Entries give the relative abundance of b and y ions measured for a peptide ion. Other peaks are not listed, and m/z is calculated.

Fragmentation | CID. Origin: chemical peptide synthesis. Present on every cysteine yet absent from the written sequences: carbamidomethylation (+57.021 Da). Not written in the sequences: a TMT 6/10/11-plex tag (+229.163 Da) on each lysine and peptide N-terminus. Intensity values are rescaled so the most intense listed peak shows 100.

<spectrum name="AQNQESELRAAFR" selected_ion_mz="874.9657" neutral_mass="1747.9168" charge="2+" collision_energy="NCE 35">
<mzs>301.207 429.266 464.262 543.309 603.815 643.339 660.836 671.367 678.857 714.376 724.866 733.447 787.910 800.410 862.489 887.442 949.521 1016.485 1078.564 1129.569 1206.623 1285.670 1356.707 1427.744 1574.812</mzs>
<intensities>10 20 30 15 5 25 10 25 5 30 10 65 60 100 15 10 65 90 10 15 5 20 5 5 50</intensities>
<label>"b1" "b2" "y4" "b3" "y10(2+)" "b9(2+)" "y11(2+)" "b4" "b10(2+)" "b11(2+)" "y12(2+)" "y6" "b12(2+)" "b5" "y7" "b6" "y8" "b7" "y9" "b8" "y10" "b9" "b10" "b11" "b12"</label>
</spectrum>

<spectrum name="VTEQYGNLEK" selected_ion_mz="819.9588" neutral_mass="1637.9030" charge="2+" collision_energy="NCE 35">
<mzs>329.239 376.276 430.286 505.318 540.798 559.329 618.402 655.843 687.387 732.445 789.467 850.451 907.472 952.530 1021.515 1080.589 1134.599 1209.631 1263.642 1310.679</mzs>
<intensities>45 75 26 45 9 70 27 2 72 22 100 41 23 71 29 47 27 28 60 90</intensities>
<label>"b1" "y1" "b2" "y2" "y7(2+)" "b3" "y3" "y9(2+)" "b4" "y4" "y5" "b5" "b6" "y6" "b7" "y7" "b8" "y8" "b9" "y9"</label>
</spectrum>

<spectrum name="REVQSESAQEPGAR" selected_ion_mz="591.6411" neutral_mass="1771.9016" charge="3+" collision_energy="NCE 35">
<mzs>175.119 193.639 200.619 258.161 307.695 371.724 386.271 400.230 415.240 479.761 515.314 523.277 529.273 558.796 580.271 614.382 622.825 629.805 657.331 687.347 728.369 735.873 742.441 764.384 799.902 815.401 829.473 944.443 958.516 1031.475 1045.548 1116.585 1258.602 1373.686</mzs>
<intensities>1 1 2 4 1 7 1 65 4 23 2 12 12 14 10 4 33 1 10 100 7 2 2 9 11 14 1 2 1 3 1 2 2 1</intensities>
<label>"y1" "b1(2+)" "y4(2+)" "b2(2+)" "b3(2+)" "b4(2+)" "b1" "y4" "b5(2+)" "b6(2+)" "b2" "b7(2+)" "y5" "b8(2+)" "y11(2+)" "b3" "b9(2+)" "y12(2+)" "y6" "b10(2+)" "y7" "b11(2+)" "b4" "b12(2+)" "b13(2+)" "y8" "b5" "y9" "b6" "y10" "b7" "b8" "y12" "b10"</label>
</spectrum>